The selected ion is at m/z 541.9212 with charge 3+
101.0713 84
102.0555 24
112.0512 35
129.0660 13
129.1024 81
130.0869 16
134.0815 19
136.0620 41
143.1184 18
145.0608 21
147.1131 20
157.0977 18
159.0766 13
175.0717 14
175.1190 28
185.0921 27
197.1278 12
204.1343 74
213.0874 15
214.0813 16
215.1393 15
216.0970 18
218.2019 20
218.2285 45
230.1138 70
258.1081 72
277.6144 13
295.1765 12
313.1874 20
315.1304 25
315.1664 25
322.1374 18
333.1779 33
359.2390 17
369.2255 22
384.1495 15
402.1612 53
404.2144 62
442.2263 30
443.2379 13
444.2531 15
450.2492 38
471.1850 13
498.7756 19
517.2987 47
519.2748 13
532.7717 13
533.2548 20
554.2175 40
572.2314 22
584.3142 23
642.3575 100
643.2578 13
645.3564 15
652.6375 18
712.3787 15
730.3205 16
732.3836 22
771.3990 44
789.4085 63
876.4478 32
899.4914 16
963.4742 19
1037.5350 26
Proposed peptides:
- [Carbamidomethyl]-AEGSSTASSGSQLAEGK | 75%
- AE[Carbamidomethyl]GSSTASSGSQLAEGK | 10%
Too few site-determining ions to place the modification firmly.
Source protein: Constitutive coactivator of PPAR-gamma-like protein 1 (FAM120A, Q9NZB2); Taxon: Homo sapiens
Peak labels (first sequence): 147.11 [y1 +K], 204.13 [y2 +G], 333.18 [y3 +E], 404.21 [y4 +A], 517.30 [y5 +L], 645.36 [y6 +Q], 732.38 [y7 +S], 789.41 [y8 +G], 876.45 [y9 +S], 963.47 [y10 +S], 129.07 [b1 +[Carbamidomethyl]-A], 258.11 [b2 +E], 315.13 [b3 +G], 402.16 [b4 +S], 129.10 [y1-H2O], 130.09 [y1-NH3], 315.17 [y3-H2O], 771.40 [y8-H2O], 384.15 [b4-H2O], 471.19 [b5-H2O], 572.23 [b6-H2O], 101.07 [a1], 230.11 [a2], 145.06 [internal GS], 159.08 [internal AS], 175.07 [internal SS], 216.10 [internal SQ], 313.19 [internal QLA], 442.23 [internal QLAE], 102.06 [E immonium]

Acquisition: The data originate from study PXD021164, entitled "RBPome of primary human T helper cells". The sample is from Homo sapiens. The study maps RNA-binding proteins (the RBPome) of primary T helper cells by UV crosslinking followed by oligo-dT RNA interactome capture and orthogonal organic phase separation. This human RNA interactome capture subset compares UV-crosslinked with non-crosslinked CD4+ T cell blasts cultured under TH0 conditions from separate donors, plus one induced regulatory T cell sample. Sample conditions: material: CD4+ T helper cells (TH0 culture); treatment: UV crosslinking; extract: oligo-dT RNA interactome capture eluate, RNase treated. The sample was digested using trypsin. Instrument: Q Exactive HF; fragmentation: HCD.